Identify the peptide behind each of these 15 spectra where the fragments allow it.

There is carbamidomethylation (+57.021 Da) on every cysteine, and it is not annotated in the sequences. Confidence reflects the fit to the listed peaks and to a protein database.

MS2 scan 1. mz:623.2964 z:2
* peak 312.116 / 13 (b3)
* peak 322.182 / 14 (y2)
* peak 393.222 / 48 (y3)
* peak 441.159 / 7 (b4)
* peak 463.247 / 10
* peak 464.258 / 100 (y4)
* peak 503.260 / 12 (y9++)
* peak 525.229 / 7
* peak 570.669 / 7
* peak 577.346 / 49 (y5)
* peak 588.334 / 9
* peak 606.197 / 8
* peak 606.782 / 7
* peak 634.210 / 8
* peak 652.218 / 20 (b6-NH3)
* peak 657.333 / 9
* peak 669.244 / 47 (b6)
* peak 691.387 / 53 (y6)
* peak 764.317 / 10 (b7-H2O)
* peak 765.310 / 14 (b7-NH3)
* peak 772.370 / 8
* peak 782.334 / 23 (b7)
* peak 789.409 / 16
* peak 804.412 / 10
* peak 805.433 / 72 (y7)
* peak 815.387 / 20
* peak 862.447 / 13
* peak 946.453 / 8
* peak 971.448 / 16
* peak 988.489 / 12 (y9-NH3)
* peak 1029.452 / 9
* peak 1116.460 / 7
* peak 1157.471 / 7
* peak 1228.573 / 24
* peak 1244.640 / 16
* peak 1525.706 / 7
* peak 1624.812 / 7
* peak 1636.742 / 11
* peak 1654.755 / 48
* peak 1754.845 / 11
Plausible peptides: {"EE(-18.01)AENNLAAFR": "tentative, 40%", "E(-18.01)EAENNLAAFR": "tentative, 40%", "EEAE(-18.01)NNLAAFR": "speculative, 5%"}

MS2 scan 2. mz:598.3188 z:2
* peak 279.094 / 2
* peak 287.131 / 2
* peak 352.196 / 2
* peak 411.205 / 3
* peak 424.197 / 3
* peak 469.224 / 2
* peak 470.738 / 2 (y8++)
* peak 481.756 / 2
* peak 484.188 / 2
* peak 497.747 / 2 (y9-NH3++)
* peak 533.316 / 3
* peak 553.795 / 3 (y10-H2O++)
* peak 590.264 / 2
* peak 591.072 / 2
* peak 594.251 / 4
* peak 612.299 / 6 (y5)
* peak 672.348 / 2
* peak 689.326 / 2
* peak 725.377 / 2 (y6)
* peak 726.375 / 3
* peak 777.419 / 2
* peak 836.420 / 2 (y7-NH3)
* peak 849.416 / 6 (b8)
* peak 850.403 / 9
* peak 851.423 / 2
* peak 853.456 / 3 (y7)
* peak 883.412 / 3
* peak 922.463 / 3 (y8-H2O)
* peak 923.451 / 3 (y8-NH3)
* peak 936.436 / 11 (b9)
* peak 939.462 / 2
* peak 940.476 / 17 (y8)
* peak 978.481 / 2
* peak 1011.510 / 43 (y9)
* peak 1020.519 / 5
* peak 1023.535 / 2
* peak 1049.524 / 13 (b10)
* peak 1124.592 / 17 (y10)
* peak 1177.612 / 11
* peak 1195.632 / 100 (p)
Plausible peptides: {"ALASQLQDSLK with a sodium ion in place of a proton (+21.982 Da) (unlocalised)": "good, 90%"}

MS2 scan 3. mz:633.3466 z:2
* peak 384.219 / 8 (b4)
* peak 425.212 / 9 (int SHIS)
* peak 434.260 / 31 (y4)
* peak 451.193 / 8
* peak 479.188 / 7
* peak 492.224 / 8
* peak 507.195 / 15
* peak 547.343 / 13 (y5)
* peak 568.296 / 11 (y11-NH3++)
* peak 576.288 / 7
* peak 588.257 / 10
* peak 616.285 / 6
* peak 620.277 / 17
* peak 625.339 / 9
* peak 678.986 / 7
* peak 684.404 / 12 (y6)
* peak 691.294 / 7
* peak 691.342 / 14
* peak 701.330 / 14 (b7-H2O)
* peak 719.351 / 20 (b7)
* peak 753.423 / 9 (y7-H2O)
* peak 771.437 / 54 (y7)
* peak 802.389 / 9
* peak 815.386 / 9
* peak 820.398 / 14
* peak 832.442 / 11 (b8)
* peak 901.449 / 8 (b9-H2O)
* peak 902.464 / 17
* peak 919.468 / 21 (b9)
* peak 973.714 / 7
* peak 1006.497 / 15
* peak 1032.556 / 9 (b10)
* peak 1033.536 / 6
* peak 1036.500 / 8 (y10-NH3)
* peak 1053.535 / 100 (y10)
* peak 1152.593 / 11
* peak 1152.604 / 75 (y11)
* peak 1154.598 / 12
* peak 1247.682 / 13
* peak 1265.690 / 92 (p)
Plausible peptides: {"LVNGQ(-17.03)SHISLSK": "tentative, 50%", "LVN(-17.03)GQSHISLSK": "speculative, 25%"}

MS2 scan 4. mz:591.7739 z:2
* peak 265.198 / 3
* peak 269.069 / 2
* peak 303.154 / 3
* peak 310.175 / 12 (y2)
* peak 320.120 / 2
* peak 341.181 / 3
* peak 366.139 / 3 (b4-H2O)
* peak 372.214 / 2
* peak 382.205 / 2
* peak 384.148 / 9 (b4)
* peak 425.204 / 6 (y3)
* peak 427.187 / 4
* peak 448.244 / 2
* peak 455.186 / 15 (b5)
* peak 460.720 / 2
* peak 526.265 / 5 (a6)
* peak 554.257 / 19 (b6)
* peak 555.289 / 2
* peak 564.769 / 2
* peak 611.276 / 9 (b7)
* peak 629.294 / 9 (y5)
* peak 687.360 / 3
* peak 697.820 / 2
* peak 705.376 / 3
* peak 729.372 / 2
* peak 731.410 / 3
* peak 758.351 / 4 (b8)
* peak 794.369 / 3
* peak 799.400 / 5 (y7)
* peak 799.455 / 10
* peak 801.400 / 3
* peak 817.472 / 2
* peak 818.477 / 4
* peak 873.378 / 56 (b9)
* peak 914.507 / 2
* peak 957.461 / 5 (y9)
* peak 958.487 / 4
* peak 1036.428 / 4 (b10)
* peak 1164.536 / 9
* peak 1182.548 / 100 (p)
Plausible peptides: {"QD(-18.01)SAAVGFDYK": "good, 85%"}

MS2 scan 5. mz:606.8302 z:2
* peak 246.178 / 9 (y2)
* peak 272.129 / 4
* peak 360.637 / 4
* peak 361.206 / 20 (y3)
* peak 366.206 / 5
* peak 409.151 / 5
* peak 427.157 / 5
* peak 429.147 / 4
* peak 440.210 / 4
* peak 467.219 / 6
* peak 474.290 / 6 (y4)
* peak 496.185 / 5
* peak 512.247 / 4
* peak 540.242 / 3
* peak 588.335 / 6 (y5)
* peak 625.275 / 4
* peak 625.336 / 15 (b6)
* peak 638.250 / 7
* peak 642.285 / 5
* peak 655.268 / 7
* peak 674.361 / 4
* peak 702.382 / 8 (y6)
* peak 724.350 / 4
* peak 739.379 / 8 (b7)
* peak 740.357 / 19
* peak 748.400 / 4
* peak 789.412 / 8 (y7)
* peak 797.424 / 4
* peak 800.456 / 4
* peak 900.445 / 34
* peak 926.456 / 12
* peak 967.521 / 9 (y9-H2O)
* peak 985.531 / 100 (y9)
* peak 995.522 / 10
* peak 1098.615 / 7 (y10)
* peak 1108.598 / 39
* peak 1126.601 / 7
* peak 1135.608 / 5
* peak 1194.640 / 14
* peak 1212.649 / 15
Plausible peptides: {"NILT(-18.01)SNNIDVK": "good, 85%"}

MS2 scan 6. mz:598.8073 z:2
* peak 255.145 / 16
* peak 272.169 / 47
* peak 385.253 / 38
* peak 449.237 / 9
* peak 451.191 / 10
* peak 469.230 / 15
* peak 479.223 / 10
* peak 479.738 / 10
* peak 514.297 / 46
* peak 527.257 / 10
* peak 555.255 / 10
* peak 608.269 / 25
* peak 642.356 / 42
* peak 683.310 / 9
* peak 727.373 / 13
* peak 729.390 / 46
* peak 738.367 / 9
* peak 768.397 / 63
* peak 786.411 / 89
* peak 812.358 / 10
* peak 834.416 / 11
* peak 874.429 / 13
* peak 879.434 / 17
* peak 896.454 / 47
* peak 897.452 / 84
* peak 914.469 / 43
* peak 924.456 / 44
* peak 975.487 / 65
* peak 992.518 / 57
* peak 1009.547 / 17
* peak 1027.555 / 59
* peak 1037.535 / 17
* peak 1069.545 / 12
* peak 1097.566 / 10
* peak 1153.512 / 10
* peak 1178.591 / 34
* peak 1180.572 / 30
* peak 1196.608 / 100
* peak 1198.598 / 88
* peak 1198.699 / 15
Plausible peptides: not identified

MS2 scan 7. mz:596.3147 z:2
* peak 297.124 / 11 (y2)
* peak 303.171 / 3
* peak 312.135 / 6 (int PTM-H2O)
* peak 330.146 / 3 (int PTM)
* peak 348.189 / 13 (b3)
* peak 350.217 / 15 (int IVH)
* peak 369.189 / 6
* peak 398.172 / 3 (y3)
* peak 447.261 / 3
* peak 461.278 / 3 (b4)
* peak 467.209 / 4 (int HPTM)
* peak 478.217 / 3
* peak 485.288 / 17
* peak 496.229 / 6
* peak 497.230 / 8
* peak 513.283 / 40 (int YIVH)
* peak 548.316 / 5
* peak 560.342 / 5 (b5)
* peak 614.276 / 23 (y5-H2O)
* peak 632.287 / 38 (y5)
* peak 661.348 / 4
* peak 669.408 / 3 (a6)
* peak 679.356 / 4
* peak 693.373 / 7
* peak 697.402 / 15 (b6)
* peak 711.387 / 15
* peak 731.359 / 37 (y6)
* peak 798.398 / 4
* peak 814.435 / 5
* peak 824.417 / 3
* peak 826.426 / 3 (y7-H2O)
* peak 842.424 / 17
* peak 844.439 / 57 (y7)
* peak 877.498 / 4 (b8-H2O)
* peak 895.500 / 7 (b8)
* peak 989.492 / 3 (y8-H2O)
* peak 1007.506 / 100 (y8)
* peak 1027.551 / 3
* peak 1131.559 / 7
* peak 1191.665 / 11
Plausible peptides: {"ALYIVHPTMF": "firm, 99%"}

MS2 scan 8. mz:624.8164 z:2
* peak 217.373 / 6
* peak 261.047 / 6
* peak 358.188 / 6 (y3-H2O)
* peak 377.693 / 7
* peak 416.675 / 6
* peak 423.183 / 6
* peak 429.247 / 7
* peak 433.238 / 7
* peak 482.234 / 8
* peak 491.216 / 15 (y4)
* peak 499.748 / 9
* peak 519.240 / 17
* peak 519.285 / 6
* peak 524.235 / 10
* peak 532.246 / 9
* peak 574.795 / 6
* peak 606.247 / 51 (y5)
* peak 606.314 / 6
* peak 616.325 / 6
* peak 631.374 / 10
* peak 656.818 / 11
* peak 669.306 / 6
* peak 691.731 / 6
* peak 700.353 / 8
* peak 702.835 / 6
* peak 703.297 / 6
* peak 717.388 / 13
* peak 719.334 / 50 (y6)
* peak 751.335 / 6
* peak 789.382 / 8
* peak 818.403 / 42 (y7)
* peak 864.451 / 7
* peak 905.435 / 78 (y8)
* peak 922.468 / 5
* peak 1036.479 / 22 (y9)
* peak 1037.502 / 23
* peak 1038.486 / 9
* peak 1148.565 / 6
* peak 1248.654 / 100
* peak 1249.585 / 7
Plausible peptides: {"VLMSVLN(+0.98)DNSR": "firm, 98%"}

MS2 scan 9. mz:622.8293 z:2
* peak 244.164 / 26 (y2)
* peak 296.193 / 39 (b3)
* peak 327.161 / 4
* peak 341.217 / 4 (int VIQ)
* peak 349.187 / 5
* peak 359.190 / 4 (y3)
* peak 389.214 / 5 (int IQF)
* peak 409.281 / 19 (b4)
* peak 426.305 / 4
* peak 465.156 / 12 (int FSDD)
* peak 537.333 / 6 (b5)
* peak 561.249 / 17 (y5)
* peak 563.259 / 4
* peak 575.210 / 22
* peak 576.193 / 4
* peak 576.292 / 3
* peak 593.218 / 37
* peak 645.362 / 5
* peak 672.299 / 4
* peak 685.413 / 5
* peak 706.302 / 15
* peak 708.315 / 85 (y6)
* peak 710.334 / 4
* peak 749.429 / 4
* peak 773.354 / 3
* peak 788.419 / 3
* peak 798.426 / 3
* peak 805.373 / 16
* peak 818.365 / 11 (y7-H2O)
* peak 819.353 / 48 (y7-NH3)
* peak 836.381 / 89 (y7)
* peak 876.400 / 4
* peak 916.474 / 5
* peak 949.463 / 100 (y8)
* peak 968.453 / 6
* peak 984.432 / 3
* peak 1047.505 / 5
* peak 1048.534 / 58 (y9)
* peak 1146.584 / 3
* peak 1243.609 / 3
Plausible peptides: {"(+26.02)-VAVIQFSDDPK": "good, 85%"}

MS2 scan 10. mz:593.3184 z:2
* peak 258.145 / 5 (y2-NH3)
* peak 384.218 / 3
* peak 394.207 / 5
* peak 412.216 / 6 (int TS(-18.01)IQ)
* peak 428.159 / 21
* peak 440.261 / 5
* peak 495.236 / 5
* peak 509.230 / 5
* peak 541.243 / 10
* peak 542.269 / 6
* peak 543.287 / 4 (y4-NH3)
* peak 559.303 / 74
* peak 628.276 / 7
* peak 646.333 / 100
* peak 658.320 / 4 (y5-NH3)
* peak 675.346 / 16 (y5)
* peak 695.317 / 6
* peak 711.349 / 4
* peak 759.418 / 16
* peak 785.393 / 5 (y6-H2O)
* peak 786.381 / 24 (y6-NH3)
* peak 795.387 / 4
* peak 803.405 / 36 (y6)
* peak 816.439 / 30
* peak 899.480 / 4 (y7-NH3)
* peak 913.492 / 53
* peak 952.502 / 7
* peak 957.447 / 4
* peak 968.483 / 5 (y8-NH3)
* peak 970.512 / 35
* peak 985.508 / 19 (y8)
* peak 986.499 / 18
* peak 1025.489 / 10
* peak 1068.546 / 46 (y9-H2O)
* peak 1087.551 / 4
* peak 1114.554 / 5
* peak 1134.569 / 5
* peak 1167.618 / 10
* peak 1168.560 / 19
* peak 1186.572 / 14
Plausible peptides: {"VTS(-18.01)IQDWVQK": "tentative, 40%"}

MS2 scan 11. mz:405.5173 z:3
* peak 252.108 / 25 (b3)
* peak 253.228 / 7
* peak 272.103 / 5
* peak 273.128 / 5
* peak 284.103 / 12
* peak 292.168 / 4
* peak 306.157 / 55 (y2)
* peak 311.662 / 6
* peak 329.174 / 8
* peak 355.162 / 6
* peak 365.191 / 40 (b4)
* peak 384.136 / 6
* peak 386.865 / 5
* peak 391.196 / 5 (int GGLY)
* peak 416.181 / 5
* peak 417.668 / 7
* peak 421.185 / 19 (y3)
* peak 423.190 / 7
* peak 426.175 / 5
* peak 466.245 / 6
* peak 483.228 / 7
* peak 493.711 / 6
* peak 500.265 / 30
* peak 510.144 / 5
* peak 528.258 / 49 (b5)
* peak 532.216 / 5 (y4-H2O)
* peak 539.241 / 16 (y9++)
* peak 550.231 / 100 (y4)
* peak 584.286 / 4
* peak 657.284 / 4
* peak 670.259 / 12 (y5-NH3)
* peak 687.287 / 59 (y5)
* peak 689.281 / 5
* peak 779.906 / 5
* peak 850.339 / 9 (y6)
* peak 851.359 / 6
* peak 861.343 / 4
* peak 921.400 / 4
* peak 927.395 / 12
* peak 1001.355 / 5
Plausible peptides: {"HGGLYHEN(+0.98)MR": "firm, 99%"}

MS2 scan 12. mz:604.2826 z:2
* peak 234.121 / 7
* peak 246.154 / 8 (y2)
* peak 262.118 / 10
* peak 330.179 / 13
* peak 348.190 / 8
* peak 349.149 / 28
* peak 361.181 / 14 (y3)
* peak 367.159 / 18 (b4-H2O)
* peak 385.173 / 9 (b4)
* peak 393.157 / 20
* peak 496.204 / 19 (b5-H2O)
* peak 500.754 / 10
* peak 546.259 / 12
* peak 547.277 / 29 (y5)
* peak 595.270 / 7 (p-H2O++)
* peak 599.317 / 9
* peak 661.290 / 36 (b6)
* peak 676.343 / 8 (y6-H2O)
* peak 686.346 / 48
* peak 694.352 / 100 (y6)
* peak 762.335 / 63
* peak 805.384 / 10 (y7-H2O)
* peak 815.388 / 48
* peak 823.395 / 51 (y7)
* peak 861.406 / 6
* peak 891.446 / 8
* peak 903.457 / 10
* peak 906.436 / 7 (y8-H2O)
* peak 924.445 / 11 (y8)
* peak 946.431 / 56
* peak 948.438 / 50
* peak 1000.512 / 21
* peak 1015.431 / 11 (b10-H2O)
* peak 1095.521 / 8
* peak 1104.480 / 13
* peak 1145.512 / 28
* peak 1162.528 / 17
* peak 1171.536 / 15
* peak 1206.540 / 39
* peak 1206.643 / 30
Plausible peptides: {"EAT(-18.01)TEFSVDAR": "tentative, 50%", "E(-18.01)ATTEFSVDAR": "speculative, 30%", "EATT(-18.01)EFSVDAR": "speculative, 5%"}

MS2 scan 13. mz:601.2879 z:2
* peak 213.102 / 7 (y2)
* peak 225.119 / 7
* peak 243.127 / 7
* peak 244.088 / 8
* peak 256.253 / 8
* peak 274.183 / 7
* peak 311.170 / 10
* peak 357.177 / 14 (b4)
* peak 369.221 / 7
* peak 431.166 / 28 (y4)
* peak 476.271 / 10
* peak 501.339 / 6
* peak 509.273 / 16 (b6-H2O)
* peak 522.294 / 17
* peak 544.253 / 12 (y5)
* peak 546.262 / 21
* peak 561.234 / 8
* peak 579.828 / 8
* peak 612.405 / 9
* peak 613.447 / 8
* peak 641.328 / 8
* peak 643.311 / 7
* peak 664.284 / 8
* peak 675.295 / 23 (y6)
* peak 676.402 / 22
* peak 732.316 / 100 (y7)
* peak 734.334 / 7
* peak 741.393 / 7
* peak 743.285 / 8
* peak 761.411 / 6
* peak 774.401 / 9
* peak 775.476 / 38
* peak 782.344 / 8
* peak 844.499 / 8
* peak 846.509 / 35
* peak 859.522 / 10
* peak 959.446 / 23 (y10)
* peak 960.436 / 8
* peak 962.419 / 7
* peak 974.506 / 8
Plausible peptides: {"ELGGLGMLSMGH": "firm, 99%"}

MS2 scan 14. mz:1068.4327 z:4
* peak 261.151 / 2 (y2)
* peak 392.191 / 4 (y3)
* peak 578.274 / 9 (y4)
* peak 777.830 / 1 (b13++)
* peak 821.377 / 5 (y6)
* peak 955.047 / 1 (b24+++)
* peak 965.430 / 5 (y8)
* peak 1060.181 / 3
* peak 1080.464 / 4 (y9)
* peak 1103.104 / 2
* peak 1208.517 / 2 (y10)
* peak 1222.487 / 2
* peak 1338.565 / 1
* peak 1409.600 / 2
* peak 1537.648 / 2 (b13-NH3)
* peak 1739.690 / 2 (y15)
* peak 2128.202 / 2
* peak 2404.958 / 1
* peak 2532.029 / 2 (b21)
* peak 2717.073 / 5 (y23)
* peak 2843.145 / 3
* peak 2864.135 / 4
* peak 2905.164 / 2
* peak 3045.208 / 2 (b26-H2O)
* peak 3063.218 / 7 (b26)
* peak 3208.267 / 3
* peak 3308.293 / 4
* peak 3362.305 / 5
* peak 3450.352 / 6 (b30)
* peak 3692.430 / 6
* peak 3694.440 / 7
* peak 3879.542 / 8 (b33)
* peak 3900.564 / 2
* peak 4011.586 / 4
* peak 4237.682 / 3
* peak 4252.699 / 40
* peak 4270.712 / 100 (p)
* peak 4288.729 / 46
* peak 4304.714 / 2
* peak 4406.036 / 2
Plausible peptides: {"FFTSHN(-17.03)GMQFSTWDNDNDKFEGNCAEQDGSGWWMNK": "speculative, 20%", "FFTSHNGMQ(-17.03)FSTWDNDNDKFEGNCAEQDGSGWWMNK": "speculative, 15%"}

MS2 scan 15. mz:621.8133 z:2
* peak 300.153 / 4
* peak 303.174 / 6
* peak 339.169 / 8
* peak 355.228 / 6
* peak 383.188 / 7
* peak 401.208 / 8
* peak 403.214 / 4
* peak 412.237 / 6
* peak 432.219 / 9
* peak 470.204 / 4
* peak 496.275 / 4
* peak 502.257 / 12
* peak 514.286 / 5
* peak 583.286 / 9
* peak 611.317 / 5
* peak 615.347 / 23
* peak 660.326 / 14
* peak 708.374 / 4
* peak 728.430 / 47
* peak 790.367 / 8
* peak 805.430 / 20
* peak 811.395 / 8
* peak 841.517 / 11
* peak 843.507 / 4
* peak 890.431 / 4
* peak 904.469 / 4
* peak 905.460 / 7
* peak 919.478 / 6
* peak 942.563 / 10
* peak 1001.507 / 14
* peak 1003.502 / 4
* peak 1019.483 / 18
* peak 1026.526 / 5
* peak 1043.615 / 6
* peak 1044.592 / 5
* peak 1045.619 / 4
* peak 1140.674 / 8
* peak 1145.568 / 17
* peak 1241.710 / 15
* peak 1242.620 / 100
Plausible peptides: no peptide assigned

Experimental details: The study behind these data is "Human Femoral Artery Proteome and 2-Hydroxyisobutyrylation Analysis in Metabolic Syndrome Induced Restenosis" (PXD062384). The sample was obtained from Homo sapiens. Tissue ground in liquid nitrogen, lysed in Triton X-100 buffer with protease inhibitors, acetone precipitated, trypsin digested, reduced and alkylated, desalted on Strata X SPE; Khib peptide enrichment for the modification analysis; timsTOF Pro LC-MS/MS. Proteolysis was carried out with trypsin. Source instrument: timsTOF Pro. Note that fragments of known charge are reported as if singly charged.